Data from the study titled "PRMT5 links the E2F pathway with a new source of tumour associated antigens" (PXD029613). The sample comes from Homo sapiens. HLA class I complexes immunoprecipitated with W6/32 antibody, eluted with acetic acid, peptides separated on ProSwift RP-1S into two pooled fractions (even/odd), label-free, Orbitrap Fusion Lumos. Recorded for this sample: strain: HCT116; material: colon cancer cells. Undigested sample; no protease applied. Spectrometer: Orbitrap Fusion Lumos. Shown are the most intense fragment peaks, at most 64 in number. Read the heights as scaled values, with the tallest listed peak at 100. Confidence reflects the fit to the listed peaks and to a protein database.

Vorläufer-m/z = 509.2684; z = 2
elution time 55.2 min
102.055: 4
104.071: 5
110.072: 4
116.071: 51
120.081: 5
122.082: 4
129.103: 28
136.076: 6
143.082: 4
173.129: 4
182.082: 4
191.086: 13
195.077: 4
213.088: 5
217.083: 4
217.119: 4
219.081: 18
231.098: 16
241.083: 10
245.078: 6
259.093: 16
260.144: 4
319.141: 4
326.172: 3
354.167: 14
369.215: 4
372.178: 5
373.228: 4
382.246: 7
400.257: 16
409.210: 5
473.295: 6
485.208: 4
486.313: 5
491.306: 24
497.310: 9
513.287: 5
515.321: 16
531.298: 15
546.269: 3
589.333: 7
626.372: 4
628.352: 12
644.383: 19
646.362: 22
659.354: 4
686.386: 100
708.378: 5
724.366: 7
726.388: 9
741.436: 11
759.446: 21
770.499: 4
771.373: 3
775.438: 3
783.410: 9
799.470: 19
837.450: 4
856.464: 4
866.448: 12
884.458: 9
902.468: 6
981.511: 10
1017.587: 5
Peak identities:
116.071  y1
217.119  y2
515.321  y5
646.362  y6
759.446  y7
259.093  b2
372.178  b3
902.468  b8
369.215  y4-H2O
497.310  y5-H2O
628.352  y6-H2O
741.436  y7-H2O
241.083  b2-H2O
354.167  b3-H2O
485.208  b4-H2O
726.388  b6-H2O
783.410  b7-H2O
884.458  b8-H2O
102.055  a1
231.098  a2
373.228  internal LMK
400.257  internal KIGT
486.313  internal LMKI
Candidates, best first:
1) EELMKIGTP, 99%
Chemical formula: C44H76N10O15S
Share of listed intensity explained: 41%
Source protein: Heat shock protein 105 kDa (HSPH1, Q92598)
Protein positions: 693-701
Protein's organism: Homo sapiens
Residues whose order the peaks leave open: K5-G7